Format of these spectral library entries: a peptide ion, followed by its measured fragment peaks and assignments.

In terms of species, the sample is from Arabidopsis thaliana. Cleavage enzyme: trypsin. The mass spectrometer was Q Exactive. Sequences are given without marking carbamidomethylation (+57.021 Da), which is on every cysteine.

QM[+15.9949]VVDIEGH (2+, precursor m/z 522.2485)
  picco 120.082 int. 16
  picco 129.103 int. 15
  picco 156.078 int. 100 "y_1"
  picco 166.099 int. 11
  picco 167.082 int. 32
  picco 167.095 int. 5
  picco 171.151 int. 8
  picco 178.050 int. 4
  picco 184.109 int. 9
  picco 194.094 int. 8
  picco 195.076 int. 41
  picco 201.124 int. 8
  picco 213.100 int. 83 "y_2"
  picco 231.082 int. 4
  picco 258.094 int. 16 "b_2-H2O"
  picco 259.076 int. 75 "b_2-NH3"
  picco 266.152 int. 10
  picco 276.103 int. 10 "b_2"
  picco 314.173 int. 8 "int VVD"
  picco 324.131 int. 20 "y_3-H2O"
  picco 330.150 int. 24
  picco 342.142 int. 35 "y_3"
  picco 357.161 int. 4 "b_3-H2O"
  picco 358.144 int. 30 "b_3-NH3"
  picco 429.220 int. 4
  picco 455.227 int. 23 "y_4"
  picco 481.244 int. 13
  picco 507.258 int. 17
  picco 513.240 int. 18 "prec-H2O²⁺"
  picco 552.247 int. 5 "y_5-H2O"
  picco 570.255 int. 46 "y_5"
  picco 669.324 int. 37 "y_6"
  picco 684.345 int. 4 "b_6-H2O"
  picco 749.377 int. 7
  picco 750.391 int. 5 "y_7-H2O"
  picco 768.396 int. 21 "y_7"
  picco 769.388 int. 9
  picco 806.416 int. 10
  picco 813.388 int. 4 "b_7-H2O"
  picco 870.399 int. 5 "b_8-H2O"
ID confidence: secure, 99%

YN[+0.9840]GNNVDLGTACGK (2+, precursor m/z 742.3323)
  picco 129.103 int. 14 "y_1-H2O"
  picco 136.077 int. 71 "immonium Y"
  picco 147.114 int. 12 "y_1"
  picco 186.124 int. 9 "y_2-H2O"
  picco 187.145 int. 8
  picco 204.135 int. 24 "y_2"
  picco 233.094 int. 22
  picco 251.104 int. 18 "a_2"
  picco 272.163 int. 9 "int LGT"
  picco 279.099 int. 23 "b_2"
  picco 286.115 int. 7 "int GNN"
  picco 312.102 int. 9
  picco 331.094 int. 7
  picco 336.120 int. 7 "b_3"
  picco 364.167 int. 57 "y_3"
  picco 383.137 int. 6
  picco 405.143 int. 8
  picco 435.204 int. 32 "y_4"
  picco 450.165 int. 7 "b_4"
  picco 483.183 int. 7
  picco 500.213 int. 8
  picco 512.142 int. 7
  picco 519.185 int. 10
  picco 530.155 int. 14
  picco 536.255 int. 13 "y_5"
  picco 547.184 int. 20 "b_5-NH3"
  picco 564.204 int. 6 "b_5"
  picco 593.275 int. 81 "y_6"
  picco 600.244 int. 7
  picco 601.230 int. 9
  picco 618.260 int. 12
  picco 706.360 int. 53 "y_7"
  picco 803.380 int. 10 "y_8-H2O"
  picco 821.387 int. 100 "y_8"
  picco 845.466 int. 15
  picco 920.458 int. 36 "y_9"
  picco 1034.497 int. 19 "y_10"
  picco 1205.571 int. 11 "y_12"
  picco 1206.558 int. 9
  picco 1320.581 int. 7 "y_13"
ID confidence: secure, 99%